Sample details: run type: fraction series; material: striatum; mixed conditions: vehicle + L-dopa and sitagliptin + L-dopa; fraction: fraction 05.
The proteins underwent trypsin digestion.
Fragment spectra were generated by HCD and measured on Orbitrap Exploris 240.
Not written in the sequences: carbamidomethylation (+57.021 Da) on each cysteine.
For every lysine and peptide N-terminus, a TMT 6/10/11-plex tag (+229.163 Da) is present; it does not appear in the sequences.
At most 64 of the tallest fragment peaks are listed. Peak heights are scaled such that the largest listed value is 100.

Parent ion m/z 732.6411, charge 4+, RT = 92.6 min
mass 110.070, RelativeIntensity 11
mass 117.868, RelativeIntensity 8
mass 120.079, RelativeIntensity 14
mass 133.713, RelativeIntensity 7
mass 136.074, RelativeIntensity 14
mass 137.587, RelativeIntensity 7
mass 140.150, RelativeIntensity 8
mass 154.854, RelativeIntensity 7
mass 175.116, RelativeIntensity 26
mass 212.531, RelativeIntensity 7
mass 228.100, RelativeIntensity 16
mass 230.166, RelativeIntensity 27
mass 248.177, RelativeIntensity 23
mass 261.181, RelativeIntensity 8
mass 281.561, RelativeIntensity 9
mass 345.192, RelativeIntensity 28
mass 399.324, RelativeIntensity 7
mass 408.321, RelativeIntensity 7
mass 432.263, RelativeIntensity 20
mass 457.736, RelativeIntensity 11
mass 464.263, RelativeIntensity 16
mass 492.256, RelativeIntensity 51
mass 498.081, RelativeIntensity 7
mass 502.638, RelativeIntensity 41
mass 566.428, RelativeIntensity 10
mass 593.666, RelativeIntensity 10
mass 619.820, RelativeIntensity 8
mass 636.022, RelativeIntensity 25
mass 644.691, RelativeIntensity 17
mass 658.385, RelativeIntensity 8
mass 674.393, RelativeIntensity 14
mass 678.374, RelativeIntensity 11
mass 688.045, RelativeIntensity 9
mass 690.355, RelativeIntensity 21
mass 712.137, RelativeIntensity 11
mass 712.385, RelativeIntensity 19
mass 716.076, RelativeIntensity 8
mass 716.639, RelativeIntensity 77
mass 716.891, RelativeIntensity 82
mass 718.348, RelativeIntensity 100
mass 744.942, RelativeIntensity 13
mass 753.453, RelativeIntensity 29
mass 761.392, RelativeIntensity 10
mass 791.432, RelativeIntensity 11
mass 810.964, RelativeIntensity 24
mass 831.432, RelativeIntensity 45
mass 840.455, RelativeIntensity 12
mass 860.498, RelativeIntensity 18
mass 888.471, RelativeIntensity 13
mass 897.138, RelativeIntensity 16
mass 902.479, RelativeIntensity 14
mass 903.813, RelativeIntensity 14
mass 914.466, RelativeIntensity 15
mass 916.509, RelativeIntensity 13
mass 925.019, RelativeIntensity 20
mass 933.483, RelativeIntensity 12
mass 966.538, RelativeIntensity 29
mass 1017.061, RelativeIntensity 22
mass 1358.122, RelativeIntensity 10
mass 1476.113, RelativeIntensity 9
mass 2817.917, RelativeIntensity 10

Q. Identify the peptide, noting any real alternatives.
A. DFPELTM(ox)EVDGKVESIMKR (0.99)

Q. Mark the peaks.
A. y1 175.116 | y5²⁺ 432.263 | y9²⁺ 753.453 | y9³⁺ 502.638 | y10²⁺ 810.964 | y11²⁺ 860.498 | y12²⁺ 925.019 | b1 345.192 | b2 492.256 | b4 718.348 | b5 831.432 | y9-NH3²⁺ 744.942 | y12-NH3²⁺ 916.509 | b6-H2O 914.466 | a2 464.263 | a4 690.355 | precursor-CH4SO⁴⁺ 716.639 | imm(F) 120.079 | intact tag 230.166 | precursor-CH4SO⁴⁺ iso1 716.891

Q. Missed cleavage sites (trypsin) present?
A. Count: 2. Location: after K12 and K18.

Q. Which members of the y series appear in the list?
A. y1, y5, y9, y10, y11 and y12.

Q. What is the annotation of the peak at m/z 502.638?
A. At m/z 502.638: y9³⁺, corresponding to the last 9 residues (GKVESIMKR), charge 3+.

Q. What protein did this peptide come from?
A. V-type proton ATPase catalytic subunit A (Atp6v1a, P50516), residues 290 to 308.